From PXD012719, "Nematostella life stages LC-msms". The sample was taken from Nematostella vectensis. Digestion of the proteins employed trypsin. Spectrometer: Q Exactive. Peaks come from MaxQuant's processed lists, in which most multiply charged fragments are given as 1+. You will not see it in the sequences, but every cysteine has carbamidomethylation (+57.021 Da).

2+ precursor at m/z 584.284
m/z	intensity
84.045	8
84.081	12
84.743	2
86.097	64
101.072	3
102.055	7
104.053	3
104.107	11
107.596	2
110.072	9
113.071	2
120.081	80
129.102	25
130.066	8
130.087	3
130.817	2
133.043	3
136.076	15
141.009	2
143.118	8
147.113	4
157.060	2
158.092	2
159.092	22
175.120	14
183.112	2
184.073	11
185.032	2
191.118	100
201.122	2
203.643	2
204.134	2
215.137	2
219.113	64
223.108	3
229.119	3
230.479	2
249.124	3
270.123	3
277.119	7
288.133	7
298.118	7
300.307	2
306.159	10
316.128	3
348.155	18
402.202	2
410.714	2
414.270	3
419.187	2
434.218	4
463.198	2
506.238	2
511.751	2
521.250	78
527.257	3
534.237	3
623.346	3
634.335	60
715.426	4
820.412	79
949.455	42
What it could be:
* AFEWLSQMR (prob. 0.99)
Mods: none; Chemical formula: C53H78N14O14S; Monoisotopic mass: 1166.5543 Da; Matched intensity: 82%; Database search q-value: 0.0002; From protein: Dynein heavy chain, cytoplasmic (NEMVEDRAFT_v1g241316, A7RXA1); Position in protein: 1841-1849; Organism: Nematostella vectensis; Neutral mass: 1166.553 Da; Stretches of unproven order: A1-F2
Labelled peaks:
  175.120 y1
  306.159 y2
  434.218 y3
  521.250 y4
  634.335 y5
  820.412 y6
  410.714 y6++
  949.455 y7
  219.113 b2
  348.155 b3
  534.237 b4
  158.092 y1-NH3
  402.202 y6-NH3++
  191.118 a2
  506.238 a4
  183.112 internal LS-H2O
  201.122 internal LS
  249.124 internal FE-CO
  277.119 internal FE
  288.133 internal EW-CO
  298.118 internal EW-H2O
  316.128 internal EW
  463.198 internal FEW
  84.045 E-H2O immonium
  86.097 L/I immonium
  101.072 Q immonium
  102.055 E immonium
  104.053 M immonium
  120.081 F immonium
  159.092 W immonium